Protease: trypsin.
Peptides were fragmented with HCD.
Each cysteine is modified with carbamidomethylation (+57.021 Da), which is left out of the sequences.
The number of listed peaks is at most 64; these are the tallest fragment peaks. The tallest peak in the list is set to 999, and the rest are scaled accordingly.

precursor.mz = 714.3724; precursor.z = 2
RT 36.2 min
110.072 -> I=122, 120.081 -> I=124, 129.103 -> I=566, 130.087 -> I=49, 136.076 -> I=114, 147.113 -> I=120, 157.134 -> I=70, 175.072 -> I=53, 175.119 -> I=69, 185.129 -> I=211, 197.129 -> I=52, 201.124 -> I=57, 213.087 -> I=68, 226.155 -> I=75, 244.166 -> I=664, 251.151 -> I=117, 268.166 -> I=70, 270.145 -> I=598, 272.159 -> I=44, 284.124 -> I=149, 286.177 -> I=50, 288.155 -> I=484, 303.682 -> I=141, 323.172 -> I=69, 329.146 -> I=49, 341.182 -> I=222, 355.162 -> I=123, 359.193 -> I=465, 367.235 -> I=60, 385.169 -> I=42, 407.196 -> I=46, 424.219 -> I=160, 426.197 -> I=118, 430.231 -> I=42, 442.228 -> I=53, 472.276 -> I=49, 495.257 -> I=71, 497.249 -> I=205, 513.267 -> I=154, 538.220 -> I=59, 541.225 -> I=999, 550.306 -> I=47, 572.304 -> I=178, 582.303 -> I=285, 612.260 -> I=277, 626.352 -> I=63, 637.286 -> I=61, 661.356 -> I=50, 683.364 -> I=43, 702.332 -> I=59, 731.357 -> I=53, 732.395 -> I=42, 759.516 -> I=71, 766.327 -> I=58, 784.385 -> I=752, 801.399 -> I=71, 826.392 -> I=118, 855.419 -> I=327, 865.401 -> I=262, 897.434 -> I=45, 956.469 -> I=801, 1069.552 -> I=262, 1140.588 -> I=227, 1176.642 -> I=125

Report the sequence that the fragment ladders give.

The precursor appears at m/z 714.3724 with charge 2+; its neutral mass is 1426.730 Da.

y series, read from the C-terminus, starting from water plus a proton (19.018):
y1 147.113: +128.095 = K
y2 244.166: +97.053 = P
y(n) 430.231: +186.065 = maybe W, or A + D, or E + G; order not shown
y(n) 572.304: +142.073 = perhaps A + A
y(n) 784.385: +212.081 = maybe D + P; order not shown
y(n) 855.419: +71.034 = A
y(n) 956.469: +101.050 = T
y(n) 1140.588: +184.119 = maybe A + L/I; order not shown
Step from the final y ion to the whole peptide (MH+): 287.15 = maybe M + R; order not shown

Here is the b series, read from the N-terminus and starting from a proton (1.007):
b2 175.072: +174.065 = perhaps S + S
b3 288.155: +113.083 = L/I
b4 359.193: +71.038 = A
b5 472.276: +113.083 = L/I
b(n) 1069.552: +597.276 = a gap, left open
Beyond the last b ion, up to the whole peptide (MH+, less water): 340.17 = a gap, left open

Between the cleavages of b 1069.552 and y 430.231, by the precursor mass: 71.04 = A
Between the cleavages of b 1069.552 and y 244.166, by the precursor mass: 115.03 = D

That gives (174.065 Da)LALTA(212.081 Da)(142.073 Da)ADPK; these steps do not settle the rest. I and L are not distinguished.

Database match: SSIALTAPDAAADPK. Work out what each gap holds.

- SS: calculated 174.064, observed 174.065
- PD: calculated 212.080, observed 212.081
- AA: calculated 142.074, observed 142.073
Peptide mass: 1426.730 Da (calculated).

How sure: 99%
Fragment annotation: y1-H2O (129.10); y1-NH3 (130.09); y1 (147.11); internal IA-CO (157.13); b2 (175.07); internal IA (185.13); internal SI (201.12); internal PD (213.09); y2-H2O (226.16); y2 (244.17); internal ALT-H2O (268.17); b3-H2O (270.15); internal SIA (272.16); internal APD (284.12); internal ALT (286.18); b3 (288.16); internal DAAA (329.15); b4-H2O (341.18); internal APDA (355.16); b4 (359.19); internal TAPD (385.17); internal PDAAA (426.20); y4 (430.23); b5 (472.28); internal PDAAAD (541.23); y6 (572.30); b7-H2O (626.35); y8 (784.39); y9 (855.42); y10 (956.47); b12 (1069.55); y12 (1140.59)